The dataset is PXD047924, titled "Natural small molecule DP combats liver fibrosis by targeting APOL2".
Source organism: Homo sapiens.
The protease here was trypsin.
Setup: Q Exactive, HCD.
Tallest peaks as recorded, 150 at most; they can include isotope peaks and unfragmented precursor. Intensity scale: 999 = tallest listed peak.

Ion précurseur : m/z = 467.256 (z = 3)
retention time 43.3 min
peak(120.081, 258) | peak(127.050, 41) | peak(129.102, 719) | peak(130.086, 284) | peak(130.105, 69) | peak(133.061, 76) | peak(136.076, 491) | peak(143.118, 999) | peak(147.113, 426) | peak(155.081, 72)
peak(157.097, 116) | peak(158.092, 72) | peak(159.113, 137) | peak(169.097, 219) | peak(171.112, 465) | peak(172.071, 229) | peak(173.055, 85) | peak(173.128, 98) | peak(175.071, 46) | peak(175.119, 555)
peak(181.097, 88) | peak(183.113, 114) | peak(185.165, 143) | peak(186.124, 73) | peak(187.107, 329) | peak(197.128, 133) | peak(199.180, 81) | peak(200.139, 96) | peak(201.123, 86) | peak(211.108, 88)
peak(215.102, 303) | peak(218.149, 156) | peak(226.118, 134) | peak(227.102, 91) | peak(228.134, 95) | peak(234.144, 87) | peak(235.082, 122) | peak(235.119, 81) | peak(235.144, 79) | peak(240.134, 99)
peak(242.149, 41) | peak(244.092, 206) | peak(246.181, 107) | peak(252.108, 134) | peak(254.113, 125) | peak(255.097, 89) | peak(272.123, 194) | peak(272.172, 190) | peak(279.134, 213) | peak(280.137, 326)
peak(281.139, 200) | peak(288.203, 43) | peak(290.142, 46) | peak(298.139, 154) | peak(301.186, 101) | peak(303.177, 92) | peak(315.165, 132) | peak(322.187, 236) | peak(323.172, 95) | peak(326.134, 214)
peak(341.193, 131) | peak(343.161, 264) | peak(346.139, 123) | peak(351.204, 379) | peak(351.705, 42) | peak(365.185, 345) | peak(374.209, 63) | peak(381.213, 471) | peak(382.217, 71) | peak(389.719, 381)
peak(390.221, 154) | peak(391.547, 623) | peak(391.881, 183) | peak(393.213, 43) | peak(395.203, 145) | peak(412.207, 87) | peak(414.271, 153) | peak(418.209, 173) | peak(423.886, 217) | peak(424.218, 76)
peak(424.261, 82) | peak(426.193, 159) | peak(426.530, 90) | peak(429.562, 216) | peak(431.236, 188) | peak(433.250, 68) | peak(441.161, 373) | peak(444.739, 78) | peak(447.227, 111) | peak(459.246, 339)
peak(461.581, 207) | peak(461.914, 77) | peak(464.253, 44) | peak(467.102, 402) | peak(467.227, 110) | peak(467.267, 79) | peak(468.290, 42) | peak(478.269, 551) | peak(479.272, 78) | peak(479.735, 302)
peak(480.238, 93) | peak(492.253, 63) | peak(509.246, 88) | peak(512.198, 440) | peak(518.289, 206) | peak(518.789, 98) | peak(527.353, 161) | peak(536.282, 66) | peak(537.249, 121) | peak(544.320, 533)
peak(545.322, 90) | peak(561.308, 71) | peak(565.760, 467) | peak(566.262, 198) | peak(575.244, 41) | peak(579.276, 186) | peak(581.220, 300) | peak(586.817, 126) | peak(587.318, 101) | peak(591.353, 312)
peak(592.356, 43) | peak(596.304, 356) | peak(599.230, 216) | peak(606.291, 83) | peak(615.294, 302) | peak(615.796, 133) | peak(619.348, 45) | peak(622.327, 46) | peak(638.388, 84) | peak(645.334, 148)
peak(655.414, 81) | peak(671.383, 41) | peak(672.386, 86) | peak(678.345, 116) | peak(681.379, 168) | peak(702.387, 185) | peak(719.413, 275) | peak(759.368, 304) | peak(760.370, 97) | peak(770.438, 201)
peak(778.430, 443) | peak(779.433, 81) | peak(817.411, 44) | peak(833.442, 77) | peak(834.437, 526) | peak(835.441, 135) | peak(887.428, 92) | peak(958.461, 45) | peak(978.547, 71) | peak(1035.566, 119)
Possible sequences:
* INHGSLPHLQQR: confident
Elemental formula: C60H98N22O17
Calculated monoisotopic mass: 1398.7480 Da
Share of listed intensity explained: 20%
Order not shown by the fragments: none
What each peak is:
158.09 → y1-NH3
175.12 → y1
200.14 → a2
211.11 → b2-NH3
228.13 → b2
303.18 → y2
341.19 → y5++
389.72 → y6++
390.22 → y6++ M+1
391.55 → y10+++
391.88 → y10+++ M+1
429.56 → y11+++
431.24 → y3
461.58 → parent-NH3+++
461.91 → parent-NH3+++ M+1
509.25 → b5
518.29 → y9++
518.79 → y9++ M+1
544.32 → y4
545.32 → y4 M+1
586.82 → y10++
587.32 → y10++ M+1
622.33 → b6
681.38 → y5
778.43 → y6
779.43 → y6 M+1
978.55 → y8
1035.57 → y9